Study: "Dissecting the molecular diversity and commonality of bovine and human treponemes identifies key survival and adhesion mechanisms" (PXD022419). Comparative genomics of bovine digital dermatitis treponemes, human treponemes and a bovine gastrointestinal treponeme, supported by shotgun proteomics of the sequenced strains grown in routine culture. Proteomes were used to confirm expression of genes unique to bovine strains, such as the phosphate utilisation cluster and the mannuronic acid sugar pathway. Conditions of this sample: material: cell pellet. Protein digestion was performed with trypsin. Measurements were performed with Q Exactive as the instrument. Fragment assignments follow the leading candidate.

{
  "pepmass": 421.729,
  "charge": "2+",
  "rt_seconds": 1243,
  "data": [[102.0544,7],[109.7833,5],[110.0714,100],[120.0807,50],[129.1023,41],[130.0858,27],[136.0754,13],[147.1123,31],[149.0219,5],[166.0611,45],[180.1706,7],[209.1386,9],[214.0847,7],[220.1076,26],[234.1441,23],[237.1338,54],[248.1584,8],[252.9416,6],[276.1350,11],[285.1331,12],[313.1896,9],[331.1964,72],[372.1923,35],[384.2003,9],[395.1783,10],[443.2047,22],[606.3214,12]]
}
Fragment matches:
110.0714,immonium H
120.0807,immonium F
129.1023,y(1)-H2O
130.0858,y(1)-NH3
147.1123,y(1)
209.1386,a(2)
234.1441,y(2)
237.1338,b(2)
276.1350,int(FQ)
285.1331,int(HF)
313.1896,y(3)-H2O
331.1964,y(3)
372.1923,y(6)++
384.2003,b(3)
606.3214,y(5)
Rank 1: VHFQPSK 0.99
Modified residues: none
Monoisotopic mass: 841.4446 Da
Backbone bonds with an ion: 6 of 6
Source protein: Na+/H+ antiporter NhaC-like C-terminal domain-containing protein (HMPREF9195_00687, A0AA87NV49)
Residues: 537-543
Order not shown by the fragments: none